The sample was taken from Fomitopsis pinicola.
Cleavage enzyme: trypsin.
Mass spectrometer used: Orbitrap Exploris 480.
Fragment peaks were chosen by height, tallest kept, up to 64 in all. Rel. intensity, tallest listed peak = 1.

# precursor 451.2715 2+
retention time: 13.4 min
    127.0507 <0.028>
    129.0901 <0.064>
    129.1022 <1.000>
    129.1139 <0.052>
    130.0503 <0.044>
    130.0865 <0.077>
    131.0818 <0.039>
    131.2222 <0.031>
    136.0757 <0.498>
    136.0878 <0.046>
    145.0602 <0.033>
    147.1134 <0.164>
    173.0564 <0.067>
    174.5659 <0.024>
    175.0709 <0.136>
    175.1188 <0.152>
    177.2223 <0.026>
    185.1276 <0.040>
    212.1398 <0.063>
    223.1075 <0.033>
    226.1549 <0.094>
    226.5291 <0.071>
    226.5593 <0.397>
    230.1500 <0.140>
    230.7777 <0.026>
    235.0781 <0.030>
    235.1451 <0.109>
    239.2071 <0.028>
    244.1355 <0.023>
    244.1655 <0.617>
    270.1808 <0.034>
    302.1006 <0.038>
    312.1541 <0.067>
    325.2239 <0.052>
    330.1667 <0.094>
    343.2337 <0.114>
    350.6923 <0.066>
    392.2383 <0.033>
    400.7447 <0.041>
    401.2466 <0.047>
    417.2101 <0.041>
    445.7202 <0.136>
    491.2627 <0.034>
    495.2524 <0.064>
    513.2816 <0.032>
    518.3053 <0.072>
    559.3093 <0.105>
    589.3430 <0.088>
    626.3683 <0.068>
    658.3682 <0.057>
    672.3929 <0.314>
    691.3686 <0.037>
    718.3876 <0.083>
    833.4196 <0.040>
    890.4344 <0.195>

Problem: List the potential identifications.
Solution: TKLSEVPK
Confidence in the match: 99%
Lower-ranked matches: n/a

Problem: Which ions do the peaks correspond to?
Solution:
y1-H2O	129.1022
y1-NH3	130.0865
y1	147.1134
b2-H2O	212.1398
y2-H2O	226.1549
b2	230.1500
y2	244.1655
internal LSE-H2O	312.1541
b3-H2O	325.2239
internal LSE	330.1667
b3	343.2337
y7-NH3^2	392.2383
y7^2	400.7447
b5	559.3093
y6	672.3929

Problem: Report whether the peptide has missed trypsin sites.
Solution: 1, after K2.

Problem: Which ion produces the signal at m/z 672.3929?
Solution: The peak at m/z 672.3929 is y6: the last 6 residues (LSEVPK), charge 1+.

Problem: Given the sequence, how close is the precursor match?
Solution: The mass error is +0.5 ppm, as the calculated m/z is 451.2713.